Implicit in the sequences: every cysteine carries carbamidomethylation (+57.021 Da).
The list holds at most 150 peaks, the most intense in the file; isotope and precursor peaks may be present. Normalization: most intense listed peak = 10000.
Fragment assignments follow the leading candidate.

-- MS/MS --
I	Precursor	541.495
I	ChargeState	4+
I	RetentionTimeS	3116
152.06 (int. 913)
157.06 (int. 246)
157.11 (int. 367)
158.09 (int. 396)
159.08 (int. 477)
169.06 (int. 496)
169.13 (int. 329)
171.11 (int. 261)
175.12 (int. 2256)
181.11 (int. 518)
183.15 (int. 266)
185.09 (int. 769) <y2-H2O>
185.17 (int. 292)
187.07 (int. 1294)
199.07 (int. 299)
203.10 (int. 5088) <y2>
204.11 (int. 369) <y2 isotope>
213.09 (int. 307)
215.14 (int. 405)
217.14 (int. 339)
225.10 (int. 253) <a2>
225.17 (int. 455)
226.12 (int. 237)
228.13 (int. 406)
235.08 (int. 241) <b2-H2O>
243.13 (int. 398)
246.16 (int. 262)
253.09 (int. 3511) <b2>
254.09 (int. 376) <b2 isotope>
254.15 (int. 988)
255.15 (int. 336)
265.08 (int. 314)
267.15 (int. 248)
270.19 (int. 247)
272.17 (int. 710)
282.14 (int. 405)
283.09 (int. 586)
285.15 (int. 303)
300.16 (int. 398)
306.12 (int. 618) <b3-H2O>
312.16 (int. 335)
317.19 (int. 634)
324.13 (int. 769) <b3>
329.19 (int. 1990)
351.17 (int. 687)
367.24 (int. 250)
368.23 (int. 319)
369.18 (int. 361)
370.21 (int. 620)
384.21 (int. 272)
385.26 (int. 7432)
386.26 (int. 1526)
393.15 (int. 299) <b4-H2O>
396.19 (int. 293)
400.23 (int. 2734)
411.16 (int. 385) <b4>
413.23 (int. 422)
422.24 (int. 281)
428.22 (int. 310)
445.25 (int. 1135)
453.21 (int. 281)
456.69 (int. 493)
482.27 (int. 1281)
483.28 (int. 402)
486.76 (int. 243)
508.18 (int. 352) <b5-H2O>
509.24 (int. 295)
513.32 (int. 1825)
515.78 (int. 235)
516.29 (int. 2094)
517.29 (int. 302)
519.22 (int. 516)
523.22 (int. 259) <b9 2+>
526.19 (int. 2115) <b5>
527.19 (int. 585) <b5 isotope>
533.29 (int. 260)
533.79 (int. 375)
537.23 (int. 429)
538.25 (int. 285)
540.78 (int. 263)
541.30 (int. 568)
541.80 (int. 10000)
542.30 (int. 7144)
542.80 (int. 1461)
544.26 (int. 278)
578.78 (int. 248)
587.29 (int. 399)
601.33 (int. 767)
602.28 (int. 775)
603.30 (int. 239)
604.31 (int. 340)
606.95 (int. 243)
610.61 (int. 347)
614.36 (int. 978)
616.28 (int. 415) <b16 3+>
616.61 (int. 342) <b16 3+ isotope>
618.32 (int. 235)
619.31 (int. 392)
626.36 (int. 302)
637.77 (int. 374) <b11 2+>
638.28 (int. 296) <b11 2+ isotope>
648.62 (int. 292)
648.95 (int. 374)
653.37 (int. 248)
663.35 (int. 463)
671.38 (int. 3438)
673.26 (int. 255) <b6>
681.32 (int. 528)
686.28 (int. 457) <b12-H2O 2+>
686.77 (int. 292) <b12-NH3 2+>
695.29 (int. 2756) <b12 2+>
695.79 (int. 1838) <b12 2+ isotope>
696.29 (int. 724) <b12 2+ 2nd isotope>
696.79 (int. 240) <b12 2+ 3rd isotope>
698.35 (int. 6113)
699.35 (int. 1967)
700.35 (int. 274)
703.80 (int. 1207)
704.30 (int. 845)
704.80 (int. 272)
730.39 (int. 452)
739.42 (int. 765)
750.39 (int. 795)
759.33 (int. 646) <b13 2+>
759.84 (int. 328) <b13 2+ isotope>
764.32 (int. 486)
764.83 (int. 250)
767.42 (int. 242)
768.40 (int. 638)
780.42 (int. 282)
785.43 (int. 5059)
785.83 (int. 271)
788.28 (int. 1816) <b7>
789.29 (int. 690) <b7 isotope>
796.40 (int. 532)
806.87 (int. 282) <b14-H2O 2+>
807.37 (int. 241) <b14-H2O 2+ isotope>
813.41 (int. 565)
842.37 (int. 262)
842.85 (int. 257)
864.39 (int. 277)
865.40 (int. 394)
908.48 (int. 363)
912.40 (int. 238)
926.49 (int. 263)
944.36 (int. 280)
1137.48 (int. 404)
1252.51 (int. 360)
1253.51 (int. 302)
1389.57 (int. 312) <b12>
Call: HDASDFDTRTQDKLESNPS, 0.99
PTMs: none
Molecular formula: C88H135N27O37
Monoisotopic mass: 2161.9512 Da
Share of listed intensity explained: 22%
Backbone bonds with an ion: 12 of 18
Protein's organism: Ruegeria pomeroyi
Measured neutral mass: 2161.951 Da
Residues whose order the peaks leave open: H1-D2, T8-R9, T10-Q11, L14-S16, P18-S19

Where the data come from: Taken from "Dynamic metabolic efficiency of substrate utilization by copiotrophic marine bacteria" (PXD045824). The study's record names Alteromonas macleodii and Ruegeria pomeroyi DSS-3. Experimental condition: strain: DSS-3; material: cells; medium: glucose + acetate. enzyme=trypsin. Instrument of acquisition: Orbitrap Fusion.